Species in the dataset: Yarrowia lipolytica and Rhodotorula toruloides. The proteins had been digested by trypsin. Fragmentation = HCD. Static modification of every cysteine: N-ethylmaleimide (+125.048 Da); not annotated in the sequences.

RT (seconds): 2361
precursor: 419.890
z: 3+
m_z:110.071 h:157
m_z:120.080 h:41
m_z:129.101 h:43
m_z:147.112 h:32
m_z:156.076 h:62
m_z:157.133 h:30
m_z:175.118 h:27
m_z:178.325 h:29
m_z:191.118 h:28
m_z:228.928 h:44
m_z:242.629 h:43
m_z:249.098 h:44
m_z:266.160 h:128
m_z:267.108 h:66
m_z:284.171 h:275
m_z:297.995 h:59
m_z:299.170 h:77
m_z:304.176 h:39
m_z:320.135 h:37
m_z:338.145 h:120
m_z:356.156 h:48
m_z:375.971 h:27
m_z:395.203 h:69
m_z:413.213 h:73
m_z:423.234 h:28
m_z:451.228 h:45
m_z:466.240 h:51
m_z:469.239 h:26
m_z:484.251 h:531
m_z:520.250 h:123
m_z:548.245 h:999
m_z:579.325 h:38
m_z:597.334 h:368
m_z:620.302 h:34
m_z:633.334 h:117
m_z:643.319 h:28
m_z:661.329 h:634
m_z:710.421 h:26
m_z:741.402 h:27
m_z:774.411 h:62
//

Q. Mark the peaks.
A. 147.112 (y1 +K), 284.171 (y2 +H), 413.213 (y3 +E), 484.251 (y4 +A), 242.629 (y4++), 597.334 (y5 +L), 299.170 (y5++), 710.421 (y6 +L), 304.176 (b2 +RF), 548.245 (b4 +DE), 661.329 (b5 +L), 774.411 (b6 +L), 129.101 (y1-H2O), 266.160 (y2-H2O), 395.203 (y3-H2O), 466.240 (y4-H2O), 579.325 (y5-H2O), 643.319 (b5-H2O), 520.250 (a4), 633.334 (a5), 249.098 (internal-EH-H2O), 267.108 (internal-EH), 320.135 (internal-AEH-H2O), 338.145 (internal-AEH), 451.228 (internal-LAEH), 110.071 (imm(H)), 120.080 (imm(F))

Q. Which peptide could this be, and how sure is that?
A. RFDELLAEHK - very high, 99%

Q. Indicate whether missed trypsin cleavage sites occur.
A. 1 (after R1).

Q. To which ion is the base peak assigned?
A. m/z: 548.245 | Ion: b4 | Description: the first 4 residues (RFDE), charge 1+